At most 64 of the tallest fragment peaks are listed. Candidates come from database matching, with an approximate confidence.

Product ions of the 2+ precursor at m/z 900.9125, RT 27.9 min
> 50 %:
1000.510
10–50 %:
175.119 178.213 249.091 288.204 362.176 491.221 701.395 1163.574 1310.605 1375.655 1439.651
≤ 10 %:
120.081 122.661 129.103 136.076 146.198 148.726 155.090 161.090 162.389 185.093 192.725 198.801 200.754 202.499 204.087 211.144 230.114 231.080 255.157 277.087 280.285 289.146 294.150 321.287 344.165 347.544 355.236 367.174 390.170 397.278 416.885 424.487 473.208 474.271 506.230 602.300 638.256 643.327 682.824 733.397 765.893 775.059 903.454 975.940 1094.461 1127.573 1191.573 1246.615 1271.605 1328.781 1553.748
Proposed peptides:
  M[Oxidation]TIEM[Oxidation]YPSDQVADLR (0.99)
PTMs: oxidation on M1 and oxidation on M5; Backbone bonds with an ion: 10 of 14; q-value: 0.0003; Protein: Ubiquitin carboxyl-terminal hydrolase 34 (USP34, Q70CQ2); Stretches of unproven order: M1-T2, S8-D9, Q10-V11, A12-D13
Peak assignments:
  136.076 imm Y
  175.119 y1
  185.093 b2-CH4SO
  231.080 b2-H2O
  249.091 b2
  277.087 int EM[Oxidation]
  288.204 y2
  344.165 b3-H2O
  362.176 b3
  390.170 int IEM[Oxidation]
  473.208 b4-H2O
  474.271 y4
  491.221 b4
  638.256 b5
  701.395 y6
  903.454 y8
  1000.510 y9
  1163.574 y10
  1246.615 y11-CH4SO
  1310.605 y11
  1375.655 y12-CH4SO
  1439.651 y12

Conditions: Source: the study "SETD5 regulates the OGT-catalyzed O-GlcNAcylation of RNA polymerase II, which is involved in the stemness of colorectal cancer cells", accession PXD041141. The sample comes from Homo sapiens. Recorded for this sample: strain: HEK293T; material: cells, anti-FLAG immunoprecipitate (SETD5 gel band); genotype: Flag-SETD5 and OGT overexpression; treatment: Thiamet-G (OGA inhibitor); extract: anti-FLAG immunoprecipitation, in-gel tryptic digest. Digestion: trypsin. The mass spectrometer used was Orbitrap Fusion Lumos, with HCD as the fragmentation method.